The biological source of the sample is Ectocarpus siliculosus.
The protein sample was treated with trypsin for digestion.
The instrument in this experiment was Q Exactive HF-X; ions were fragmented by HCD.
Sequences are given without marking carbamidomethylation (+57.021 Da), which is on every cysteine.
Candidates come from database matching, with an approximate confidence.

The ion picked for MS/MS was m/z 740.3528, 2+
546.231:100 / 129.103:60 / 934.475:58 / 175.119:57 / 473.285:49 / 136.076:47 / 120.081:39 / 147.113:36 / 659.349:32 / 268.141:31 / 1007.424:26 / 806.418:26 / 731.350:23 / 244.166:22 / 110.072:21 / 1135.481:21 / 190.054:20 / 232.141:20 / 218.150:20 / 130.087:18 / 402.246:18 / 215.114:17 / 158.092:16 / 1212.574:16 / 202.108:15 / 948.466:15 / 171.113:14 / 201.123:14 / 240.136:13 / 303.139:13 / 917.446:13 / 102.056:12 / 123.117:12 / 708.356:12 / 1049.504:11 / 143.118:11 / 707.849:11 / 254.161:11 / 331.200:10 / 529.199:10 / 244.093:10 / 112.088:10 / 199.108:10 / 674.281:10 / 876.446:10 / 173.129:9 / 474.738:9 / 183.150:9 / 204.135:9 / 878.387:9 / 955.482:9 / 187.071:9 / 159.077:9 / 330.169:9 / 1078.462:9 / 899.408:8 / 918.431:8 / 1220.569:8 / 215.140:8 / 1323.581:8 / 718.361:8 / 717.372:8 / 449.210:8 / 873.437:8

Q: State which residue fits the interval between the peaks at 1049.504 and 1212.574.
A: Delta = 163.070; match: tyrosine (Y) (residue mass 163.063).

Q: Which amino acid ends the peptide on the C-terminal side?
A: That is arginine (R).

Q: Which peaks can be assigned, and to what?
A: {"546.231": "b4", "934.475": "y9", "175.119": "y1", "473.285": "y5", "136.076": "immonium Y", "120.081": "immonium F", "659.349": "y7", "268.141": "b2", "1007.424": "b8", "806.418": "y8", "731.350": "precursor-H2O^2", "1135.481": "b10", "232.141": "y2", "402.246": "y4", "215.114": "y2-NH3", "158.092": "y1-NH3", "1212.574": "y11", "171.113": "internal-GI", "917.446": "y9-NH3", "102.056": "immonium E", "1049.504": "y10", "143.118": "internal-GI-CO", "244.093": "internal-DQ", "112.088": "immonium R-NH3", "878.387": "b7", "187.071": "internal-GE", "159.077": "internal-GE-CO", "1078.462": "b9"}

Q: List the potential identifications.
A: {"[-17.0265]-QRYDQFGEAGIGR": "very strong, 99%"}

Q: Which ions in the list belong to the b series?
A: b2, b4, b7, b8, b9 and b10.

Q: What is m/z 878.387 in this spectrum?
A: Peak at m/z 878.387, assigned b7: the first 7 residues (QRYDQFG), charge 1+.